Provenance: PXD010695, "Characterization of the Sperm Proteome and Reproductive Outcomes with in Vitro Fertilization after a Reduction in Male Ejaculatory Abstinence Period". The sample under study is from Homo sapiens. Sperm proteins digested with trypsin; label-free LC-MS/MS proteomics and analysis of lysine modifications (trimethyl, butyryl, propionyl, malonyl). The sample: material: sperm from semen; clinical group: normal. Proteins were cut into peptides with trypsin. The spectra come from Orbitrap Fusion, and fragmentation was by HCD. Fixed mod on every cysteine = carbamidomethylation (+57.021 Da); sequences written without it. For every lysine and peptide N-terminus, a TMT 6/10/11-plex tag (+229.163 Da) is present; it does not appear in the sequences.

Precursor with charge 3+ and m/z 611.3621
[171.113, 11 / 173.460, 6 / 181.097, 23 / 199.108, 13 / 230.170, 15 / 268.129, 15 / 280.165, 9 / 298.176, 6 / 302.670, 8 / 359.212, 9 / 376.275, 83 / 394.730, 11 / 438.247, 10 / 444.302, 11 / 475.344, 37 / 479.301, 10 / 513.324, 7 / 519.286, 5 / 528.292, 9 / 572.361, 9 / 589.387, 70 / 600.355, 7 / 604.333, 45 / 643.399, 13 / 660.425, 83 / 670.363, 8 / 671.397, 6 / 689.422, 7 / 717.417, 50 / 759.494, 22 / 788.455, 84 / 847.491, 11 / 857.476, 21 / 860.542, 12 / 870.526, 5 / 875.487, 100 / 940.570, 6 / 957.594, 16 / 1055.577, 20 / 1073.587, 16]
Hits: {"TLCLASPTVANVK": 0.99}
Modified residues: only the fixed ones
Calculated mass: 1831.0643 Da
Error: +0.1 ppm
Explained intensity: 88%
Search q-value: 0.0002
From protein: IQ domain-containing protein N (IQCN, Q9H0B3)
Residues: 517-529
Taxon: Homo sapiens
Residues the ladder does not order: T1-L2
Peaks accounted for: {"y1": 376.28, "y2": 475.34, "y3": 589.39, "y4": 660.43, "y5": 759.49, "y6": 860.54, "y7": 957.59, "y7++": 479.30, "b2": 444.30, "b3": 604.33, "b4": 717.42, "b5": 788.46, "b6": 875.49, "b8": 1073.59, "y3-NH3": 572.36, "y4-NH3": 643.40, "y7-NH3": 940.57, "b6-H2O": 857.48, "b8-H2O": 1055.58, "a4": 689.42, "a6": 847.49, "internal VA": 171.11, "internal PT-H2O": 181.10, "internal PT": 199.11, "internal PTV-H2O": 280.17, "internal PTV": 298.18, "intact tag": 230.17}